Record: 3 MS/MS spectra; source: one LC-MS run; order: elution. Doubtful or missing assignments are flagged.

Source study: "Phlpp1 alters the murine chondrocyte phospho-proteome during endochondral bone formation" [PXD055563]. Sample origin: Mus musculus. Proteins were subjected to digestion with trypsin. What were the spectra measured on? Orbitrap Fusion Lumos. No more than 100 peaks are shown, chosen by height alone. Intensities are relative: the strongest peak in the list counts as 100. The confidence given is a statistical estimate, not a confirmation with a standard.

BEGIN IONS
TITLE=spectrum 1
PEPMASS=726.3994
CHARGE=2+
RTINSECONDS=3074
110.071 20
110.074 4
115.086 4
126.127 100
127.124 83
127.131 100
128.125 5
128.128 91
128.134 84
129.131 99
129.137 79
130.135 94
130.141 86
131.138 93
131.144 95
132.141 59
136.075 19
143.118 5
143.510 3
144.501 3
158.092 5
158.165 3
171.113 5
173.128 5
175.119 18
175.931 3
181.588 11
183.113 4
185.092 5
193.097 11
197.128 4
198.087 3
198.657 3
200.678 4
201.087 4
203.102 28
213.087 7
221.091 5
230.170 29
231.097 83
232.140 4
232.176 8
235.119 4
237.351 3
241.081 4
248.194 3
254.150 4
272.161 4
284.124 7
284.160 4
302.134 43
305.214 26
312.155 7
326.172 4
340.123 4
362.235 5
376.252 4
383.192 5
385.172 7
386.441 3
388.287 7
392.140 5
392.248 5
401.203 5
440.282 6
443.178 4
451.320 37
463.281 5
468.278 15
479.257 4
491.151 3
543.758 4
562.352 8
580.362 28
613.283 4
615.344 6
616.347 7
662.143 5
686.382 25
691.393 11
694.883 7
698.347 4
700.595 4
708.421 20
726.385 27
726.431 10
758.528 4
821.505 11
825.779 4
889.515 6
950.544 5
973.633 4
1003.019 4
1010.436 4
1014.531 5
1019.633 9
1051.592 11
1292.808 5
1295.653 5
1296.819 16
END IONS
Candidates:
- TEAVTEIQEK[TMTpro] (99%)
Elemental formula: C56[13C]7H107N13[15N]2O23 | Species: Mus musculus
Peak labels: 451.320 = y1 | 580.362 = y2 | 708.421 = y3 | 821.505 = y4 | 950.544 = y5 | 1051.592 = y6 | 231.097 = b2 | 302.134 = b3 | 401.203 = b4 | 562.352 = y2-H2O | 691.393 = y3-NH3 | 213.087 = b2-H2O | 284.124 = b3-H2O | 383.192 = b4-H2O | 613.283 = b6-H2O | 203.102 = a2 | 254.150 = AVT-H2O internal | 272.161 = AVT internal | 305.214 = cleaved tag | 126.127 = tag reporter | 127.124 = tag reporter | 127.131 = tag reporter | 128.125 = tag reporter | 128.128 = tag reporter | 128.134 = tag reporter | 129.131 = tag reporter | 129.137 = tag reporter | 130.135 = tag reporter | 130.141 = tag reporter | 131.138 = tag reporter | 131.144 = tag reporter | 132.141 = tag reporter

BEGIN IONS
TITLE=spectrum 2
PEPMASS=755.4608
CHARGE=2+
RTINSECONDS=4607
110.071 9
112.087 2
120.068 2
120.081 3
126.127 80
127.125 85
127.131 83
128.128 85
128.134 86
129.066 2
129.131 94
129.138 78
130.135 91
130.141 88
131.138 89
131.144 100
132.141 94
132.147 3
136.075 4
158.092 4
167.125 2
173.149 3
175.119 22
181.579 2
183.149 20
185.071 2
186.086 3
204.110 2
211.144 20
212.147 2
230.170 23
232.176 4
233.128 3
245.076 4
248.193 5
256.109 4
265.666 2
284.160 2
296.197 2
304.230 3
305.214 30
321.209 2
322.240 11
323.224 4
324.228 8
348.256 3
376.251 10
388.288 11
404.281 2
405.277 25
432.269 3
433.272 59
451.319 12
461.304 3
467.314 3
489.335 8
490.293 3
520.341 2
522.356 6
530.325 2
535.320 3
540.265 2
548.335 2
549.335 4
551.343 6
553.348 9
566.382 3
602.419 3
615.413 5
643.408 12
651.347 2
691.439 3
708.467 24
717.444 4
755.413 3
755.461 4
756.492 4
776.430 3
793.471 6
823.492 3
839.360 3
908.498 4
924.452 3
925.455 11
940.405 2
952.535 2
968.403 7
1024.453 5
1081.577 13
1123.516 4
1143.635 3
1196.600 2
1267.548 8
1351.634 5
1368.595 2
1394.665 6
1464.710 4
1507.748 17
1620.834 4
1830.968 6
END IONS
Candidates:
- [TMTpro]-ALLN[Deamidated]GVDAK[TMTpro] (85%)
Elemental formula: C55[13C]14H118N12[15N]4O20 | Species: Mus musculus
Peak labels: 451.319 = y1 | 522.356 = y2 | 793.471 = y5 | 908.498 = y6 | 376.251 = b1 | 489.335 = b2 | 602.419 = b3 | 717.444 = b4 | 348.256 = a1 | 755.461 = precursor++ | 305.214 = cleaved tag | 126.127 = tag reporter | 127.125 = tag reporter | 127.131 = tag reporter | 128.128 = tag reporter | 128.134 = tag reporter | 129.131 = tag reporter | 129.138 = tag reporter | 130.135 = tag reporter | 130.141 = tag reporter | 131.138 = tag reporter | 131.144 = tag reporter | 132.141 = tag reporter | 132.147 = tag reporter

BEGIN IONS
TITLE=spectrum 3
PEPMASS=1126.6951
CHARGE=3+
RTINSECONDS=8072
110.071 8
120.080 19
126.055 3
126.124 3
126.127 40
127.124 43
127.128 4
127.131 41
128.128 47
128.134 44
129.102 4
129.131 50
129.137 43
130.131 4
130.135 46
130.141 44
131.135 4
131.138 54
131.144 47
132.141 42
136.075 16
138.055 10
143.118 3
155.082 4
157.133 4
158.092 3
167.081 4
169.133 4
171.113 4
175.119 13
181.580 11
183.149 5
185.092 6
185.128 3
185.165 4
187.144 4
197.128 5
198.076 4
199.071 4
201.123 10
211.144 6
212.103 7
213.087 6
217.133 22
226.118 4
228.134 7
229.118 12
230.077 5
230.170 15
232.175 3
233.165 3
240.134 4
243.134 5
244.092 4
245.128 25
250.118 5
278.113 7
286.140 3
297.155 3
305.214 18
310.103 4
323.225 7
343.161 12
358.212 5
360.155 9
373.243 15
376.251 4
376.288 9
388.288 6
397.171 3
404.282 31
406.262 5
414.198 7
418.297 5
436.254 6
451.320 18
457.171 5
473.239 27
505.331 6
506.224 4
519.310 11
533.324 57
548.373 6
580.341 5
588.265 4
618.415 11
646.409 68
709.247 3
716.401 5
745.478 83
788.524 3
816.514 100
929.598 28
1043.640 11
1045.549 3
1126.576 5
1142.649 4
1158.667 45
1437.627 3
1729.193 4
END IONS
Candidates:
- [TMTpro]-VELVVAPAGVTLK[TMTpro]EANEILQRSK[TMTpro] selected as M+1 (35%)
Peak labels: 451.320 = y1 | 404.282 = b1 | 533.324 = b2 | 646.409 = b3 | 745.478 = b4 | 1043.640 = b15++ | 376.288 = a1 | 505.331 = a2 | 618.415 = a3 | 226.118 = PAG internal | 228.134 = AGV internal | 240.134 = APA internal | 297.155 = APAG internal | 305.214 = cleaved tag | 126.124 = tag reporter | 126.127 = tag reporter | 127.124 = tag reporter | 127.128 = tag reporter | 127.131 = tag reporter | 128.128 = tag reporter | 128.134 = tag reporter | 129.131 = tag reporter | 129.137 = tag reporter | 130.131 = tag reporter | 130.135 = tag reporter | 130.141 = tag reporter | 131.135 = tag reporter | 131.138 = tag reporter | 131.144 = tag reporter | 132.141 = tag reporter